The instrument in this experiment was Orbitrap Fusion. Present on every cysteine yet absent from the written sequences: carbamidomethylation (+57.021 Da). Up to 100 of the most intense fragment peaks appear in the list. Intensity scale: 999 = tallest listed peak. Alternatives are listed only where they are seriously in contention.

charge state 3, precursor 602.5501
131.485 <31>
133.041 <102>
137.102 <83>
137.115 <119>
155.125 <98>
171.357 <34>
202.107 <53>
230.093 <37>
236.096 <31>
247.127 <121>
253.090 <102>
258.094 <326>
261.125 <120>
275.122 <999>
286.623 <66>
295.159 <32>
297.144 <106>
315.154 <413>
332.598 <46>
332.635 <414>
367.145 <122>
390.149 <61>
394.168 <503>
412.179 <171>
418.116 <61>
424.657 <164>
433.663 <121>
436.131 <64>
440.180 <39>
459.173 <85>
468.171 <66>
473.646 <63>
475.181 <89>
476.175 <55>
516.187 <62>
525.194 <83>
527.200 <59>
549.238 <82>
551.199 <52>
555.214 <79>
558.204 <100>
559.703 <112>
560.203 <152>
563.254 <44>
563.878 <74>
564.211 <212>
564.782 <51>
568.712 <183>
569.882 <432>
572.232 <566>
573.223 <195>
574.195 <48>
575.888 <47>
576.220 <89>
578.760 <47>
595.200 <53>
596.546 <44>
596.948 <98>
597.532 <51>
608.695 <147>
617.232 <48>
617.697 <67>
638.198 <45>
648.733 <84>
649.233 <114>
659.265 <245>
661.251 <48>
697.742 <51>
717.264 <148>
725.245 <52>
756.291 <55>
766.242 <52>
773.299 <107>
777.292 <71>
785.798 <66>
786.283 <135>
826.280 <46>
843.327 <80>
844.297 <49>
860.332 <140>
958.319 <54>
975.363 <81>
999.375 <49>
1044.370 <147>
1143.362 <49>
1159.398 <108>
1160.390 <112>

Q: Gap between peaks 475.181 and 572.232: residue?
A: The peaks are 97.051 apart, matching proline (P) with residue mass 97.053.

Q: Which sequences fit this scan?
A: HHHHDS[Phospho]DSNSPCCK[Label:13C(6)15N(2)] - 99%

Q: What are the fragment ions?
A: 133.041: imm C(cam), 137.115: y1-H2O, 155.125: y1, 247.127: a2, 253.090: int. HD, 275.122: b2, 286.623: y4++, 297.144: y2-H2O, 315.154: y2, 332.635: b5++, 367.145: b6-H3PO4++, 390.149: int. HHD, 394.168: b3-H2O, 412.179: b3, 418.116: int. PCC, 424.657: b7-H3PO4++, 468.171: b8-H3PO4++, 473.646: b7++, 475.181: y3, 525.194: b9-H3PO4++, 527.200: int. HHHD, 549.238: b4, 555.214: y4-NH3, 568.712: b10-H3PO4++, 569.882: precursor-H3PO4+++, 572.232: y4, 596.546: precursor-H2O+++, 608.695: b10-H2O++, 617.232: b11-H3PO4++, 617.697: b10++, 648.733: y11-H3PO4++, 649.233: y11-H3PO4++ isotope, 659.265: y5, 717.264: y12-H3PO4++, 756.291: y6-NH3, 766.242: y12++, 773.299: y6, 785.798: y13-H3PO4++, 843.327: y7-NH3, 860.332: y7, 958.319: y8-NH3, 975.363: y8, 1044.370: y9-H3PO4, 1159.398: y10-H3PO4, 1160.390: y10-H3PO4 isotope

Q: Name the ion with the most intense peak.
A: The peak at m/z 275.122 is the ion b2, which here means the first 2 residues (HH), charge 1+.

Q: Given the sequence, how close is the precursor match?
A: The calculated m/z comes out at 602.5502, for an error of -0.1 ppm.